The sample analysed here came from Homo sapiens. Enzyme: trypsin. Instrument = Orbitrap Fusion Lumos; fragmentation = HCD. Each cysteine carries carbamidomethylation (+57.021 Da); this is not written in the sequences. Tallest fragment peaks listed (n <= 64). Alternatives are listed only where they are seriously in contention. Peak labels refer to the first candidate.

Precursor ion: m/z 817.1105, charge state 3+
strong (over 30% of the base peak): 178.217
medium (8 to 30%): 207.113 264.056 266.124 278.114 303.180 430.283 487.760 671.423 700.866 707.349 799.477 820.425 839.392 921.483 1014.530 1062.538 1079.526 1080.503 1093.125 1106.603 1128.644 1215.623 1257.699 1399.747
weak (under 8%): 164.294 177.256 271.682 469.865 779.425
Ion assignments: 266.124: b2; 430.283: y4; 487.760: b10-H2O++; 671.423: y7; 707.349: b7; 799.477: y8; 820.425: b8; 921.483: b9; 1062.538: b11-NH3; 1128.644: y10; 1257.699: y11
Putative peptide: HQAALGELTASLESK(+114.04)QGALLAAR (confidence 0.90)
Chemical formula: C104H177N33O35; Cleavages seen: 9 of 22; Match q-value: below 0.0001; Source protein: Pericentrin (PCNT, O95613); Position in protein: 923-945; Residues the ladder does not order: H1-Q2, A3-E7, A10-L12, S14-K15, G17-L19, L20-R23